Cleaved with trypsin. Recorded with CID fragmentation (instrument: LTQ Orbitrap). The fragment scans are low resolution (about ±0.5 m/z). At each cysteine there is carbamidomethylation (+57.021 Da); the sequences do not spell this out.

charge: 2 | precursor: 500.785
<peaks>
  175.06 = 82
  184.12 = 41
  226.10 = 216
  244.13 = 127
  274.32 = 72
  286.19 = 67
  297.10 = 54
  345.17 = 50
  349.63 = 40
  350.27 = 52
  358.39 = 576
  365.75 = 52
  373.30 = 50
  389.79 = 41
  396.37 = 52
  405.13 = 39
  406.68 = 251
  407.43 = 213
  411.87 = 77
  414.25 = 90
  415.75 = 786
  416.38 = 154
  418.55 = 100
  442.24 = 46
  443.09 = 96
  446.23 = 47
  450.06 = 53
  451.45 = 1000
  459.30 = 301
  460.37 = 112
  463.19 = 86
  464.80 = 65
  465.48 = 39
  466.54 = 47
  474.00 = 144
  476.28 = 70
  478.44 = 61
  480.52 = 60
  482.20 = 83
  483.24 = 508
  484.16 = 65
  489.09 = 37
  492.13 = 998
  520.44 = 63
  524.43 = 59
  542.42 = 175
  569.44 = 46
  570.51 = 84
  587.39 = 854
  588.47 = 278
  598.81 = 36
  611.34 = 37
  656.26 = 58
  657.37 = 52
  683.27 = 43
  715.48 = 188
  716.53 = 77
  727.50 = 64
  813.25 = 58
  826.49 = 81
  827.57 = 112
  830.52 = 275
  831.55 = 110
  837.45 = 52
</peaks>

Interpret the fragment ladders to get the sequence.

Precursor neutral mass is 999.555 Da (m/z 500.785, charge state 2+).

y ladder, read from the C-terminal end, beginning with water plus a proton (19.018):
y1 175.06: +156.04 = R
y2 274.32: +99.26 = V
y3 345.17: +70.85 = A
y4 459.30: +114.13 = N
y5 587.39: +128.09 = K/Q
y6 715.48: +128.09 = K/Q
y7 830.52: +115.04 = D
From the last y ion to the whole peptide (MH+): 170.04 = a gap, perhaps A + V, or G + L/I

b series, read from the N-terminus, starting from a proton (1.007):
b? 286.19: +285.18 = a gap, perhaps E + R, or V + W
b? 414.25: +128.06 = K/Q
b? 542.42: +128.17 = K/Q
b? 727.50: +185.08 = a gap, perhaps A + N, or G + K/Q
b? 826.49: +98.99 = V
MH+ minus water minus the last b ion: 156.06 = R

Putting the steps together: [170.04]D(K/Q)(K/Q)NAVR. This is not a full sequence.

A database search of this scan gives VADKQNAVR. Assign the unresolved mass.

VA accounts for the 170.04 gap (calc. 170.106).
The peptide's calculated mass is 999.546 Da.

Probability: 0.99
What each peak is: 175.06 (y1 +R), 274.32 (y2 +V), 345.17 (y3 +A), 459.30 (y4 +N), 587.39 (y5 +Q), 715.48 (y6 +K), 358.39 (y6++), 830.52 (y7 +D), 415.75 (y7++), 451.45 (y8++ +A), 286.19 (b3 +VAD), 414.25 (b4 +K), 542.42 (b5 +Q), 727.50 (b7 +NA), 826.49 (b8 +V), 396.37 (b4-H2O), 524.43 (b5-H2O), 492.13 (precursor-H2O++), 460.37 (y4 M+1), 588.47 (y5 M+1), 716.53 (y6 M+1), 831.55 (y7 M+1)